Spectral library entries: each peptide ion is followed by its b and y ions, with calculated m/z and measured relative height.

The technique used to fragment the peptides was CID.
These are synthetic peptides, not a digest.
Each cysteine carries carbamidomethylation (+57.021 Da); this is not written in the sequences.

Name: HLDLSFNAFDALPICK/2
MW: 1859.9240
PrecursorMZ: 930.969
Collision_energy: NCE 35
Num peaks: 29
307.143 170 y2
366.177 60 b3
420.228 20 y3
479.261 100 b4
517.280 969 y4
517.771 290 y9++
566.293 80 b5
630.364 110 y5
701.401 310 y6
713.362 80 b6
816.428 160 y7
827.405 110 b7
862.440 20 y15++
898.442 150 b8
963.497 160 y8
1034.534 130 y9
1045.510 120 b9
1148.577 190 y10
1160.537 250 b10
1231.574 210 b11
1295.645 150 y11
1344.658 999 b12
1382.677 230 y12
1441.711 20 b13
1495.761 130 y13
1554.795 90 b14
1610.788 300 y14
1714.826 30 b15
1723.872 20 y15

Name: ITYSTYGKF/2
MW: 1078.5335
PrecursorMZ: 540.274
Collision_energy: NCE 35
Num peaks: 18
166.086 154 y1
215.139 410 b2
294.181 115 y2
351.203 77 y3
378.202 13 b3
433.208 269 y7++
457.735 359 b8++
465.234 102 b4
483.732 77 y8++
514.266 154 y4
566.282 26 b5
615.314 128 y5
702.346 269 y6
729.345 64 b6
786.367 64 b7
865.409 999 y7
914.462 371 b8
966.457 115 y8

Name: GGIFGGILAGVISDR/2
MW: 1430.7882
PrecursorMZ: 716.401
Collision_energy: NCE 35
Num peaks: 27
228.134 20 b3
290.146 50 y2
359.198 10 y7++
375.203 40 b4
377.178 180 y3
432.224 40 b5
472.282 10 y9++
489.246 50 b6
490.262 370 y4
500.793 20 y10++
589.330 140 y5
602.330 330 b7
602.838 160 y12++
646.352 999 y6
659.380 40 y13++
687.891 160 y14++
786.451 589 b9
830.473 619 y8
843.472 100 b10
942.541 250 b11
943.557 210 y9
1000.579 170 y10
1055.625 210 b12
1057.600 250 y11
1142.657 70 b13
1204.668 40 y12
1257.684 20 b14

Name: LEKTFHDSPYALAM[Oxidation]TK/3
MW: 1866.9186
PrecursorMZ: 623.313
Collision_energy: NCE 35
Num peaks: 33
243.134 140 b2
248.160 20 y2
290.162 20 y5++
371.229 30 b3
378.706 50 b6++
395.196 50 y3
436.219 290 b7++
455.739 490 y8++
466.233 280 y4
472.277 30 b4
479.735 559 b8++
499.255 150 y9++
528.261 100 b9++
556.768 20 y10++
579.317 350 y5
609.793 260 b10++
645.312 310 b11++
650.354 420 y6
698.832 90 y12++
701.854 220 b12++
737.372 70 b13++
749.356 310 y13++
756.404 70 b6
810.890 50 b14++
813.417 999 y7
861.414 20 b15++
871.431 110 b7
877.925 150 y15++
910.470 519 y8
958.463 320 b8
997.502 140 y9
1112.529 80 y10
1218.579 10 b10

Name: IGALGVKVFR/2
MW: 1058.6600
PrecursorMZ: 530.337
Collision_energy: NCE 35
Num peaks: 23
171.113 80 b2
175.119 100 y1
242.150 250 b3
322.187 110 y2
324.713 20 y5++
353.224 130 y6++
355.234 50 b4
409.766 420 y7++
412.255 40 b5
421.256 220 y3
443.281 20 b9++
445.285 460 y8++
473.795 989 y9++
511.324 120 b6
549.351 490 y4
639.419 50 b7
648.419 200 y5
705.441 999 y6
738.487 60 b8
818.525 120 y7
885.556 70 b9
889.562 50 y8
946.583 60 y9

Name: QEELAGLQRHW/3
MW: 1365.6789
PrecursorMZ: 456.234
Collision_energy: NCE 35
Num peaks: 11
205.097 182 y1
313.662 45 y4++
342.156 91 y2
370.204 272 y5++
398.714 726 y6++
434.233 999 y7++
490.775 545 y8++
555.296 500 y9++
581.802 363 b10++
619.817 91 y10++
626.316 136 y4

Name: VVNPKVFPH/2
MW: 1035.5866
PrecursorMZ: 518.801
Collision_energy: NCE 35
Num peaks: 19
156.077 90 y1
199.144 150 b2
253.130 120 y2
313.187 120 b3
314.184 60 y5++
362.711 100 y6++
400.198 50 y3
410.240 30 b4
419.732 999 y7++
441.266 30 b8++
469.266 250 y8++
499.266 60 y4
627.361 30 y5
637.403 80 b6
724.414 599 y6
784.472 240 b7
838.457 400 y7
881.524 160 b8
937.525 20 y8

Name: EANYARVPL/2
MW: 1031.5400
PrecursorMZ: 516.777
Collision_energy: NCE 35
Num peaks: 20
201.087 37 b2
229.155 999 y2
278.184 12 y5++
315.130 50 b3
328.223 200 y3
353.169 12 b6++
359.716 37 y6++
402.704 25 b7++
416.737 150 y7++
451.230 150 b8++
452.256 37 y8++
478.193 162 b4
484.324 325 y4
549.230 37 b5
555.361 787 y5
705.331 87 b6
718.425 175 y6
804.400 662 b7
832.468 137 y7
901.453 25 b8

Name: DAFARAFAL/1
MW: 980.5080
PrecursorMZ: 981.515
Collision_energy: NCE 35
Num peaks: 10
334.140 10 b3
405.177 20 b4
561.278 70 b5
577.346 10 y5
632.315 20 b6
648.383 20 y6
779.383 30 b7
795.451 30 y7
850.421 100 b8
866.488 999 y8

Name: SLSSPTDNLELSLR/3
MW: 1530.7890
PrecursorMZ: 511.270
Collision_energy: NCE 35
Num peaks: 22
175.119 50 y1
201.123 70 b2
244.663 120 y4++
288.155 130 b3
309.184 100 y5++
365.727 60 y6++
375.235 430 y3
422.748 70 y7++
472.240 100 b5
480.261 90 y8++
488.319 999 y4
530.785 30 y9++
573.288 50 b6
579.312 310 y10++
617.362 659 y5
622.828 110 y11++
666.344 140 y12++
688.315 50 b7
730.446 50 y6
802.358 60 b8
915.442 50 b9
1044.484 20 b10

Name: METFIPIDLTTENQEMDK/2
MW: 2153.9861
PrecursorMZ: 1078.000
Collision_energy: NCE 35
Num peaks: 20
362.138 30 b3
509.206 30 b4
522.223 10 y4
604.777 30 y10++
622.291 130 b5
764.324 50 y6
767.359 50 y13++
823.901 40 y14++
832.427 20 b7
893.367 30 y7
947.454 30 b8
994.415 60 y8
1060.538 70 b9
1095.462 70 y9
1161.586 10 b10
1208.546 50 y10
1323.573 70 y11
1391.676 20 b12
1533.710 999 y13
1646.794 30 y14

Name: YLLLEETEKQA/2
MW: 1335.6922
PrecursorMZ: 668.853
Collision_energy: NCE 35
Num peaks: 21
218.114 60 y2
277.155 160 b2
346.208 70 y3
353.174 110 y6++
390.239 120 b3
475.251 70 y4
503.323 70 b4
530.780 50 y9++
560.300 90 b9++
576.299 120 y5
587.322 50 y10++
624.330 999 b10++
632.365 120 b5
705.341 60 y6
761.408 70 b6
834.384 160 y7
862.456 30 b7
947.468 90 y8
991.498 130 b8
1060.552 140 y9
1119.593 260 b9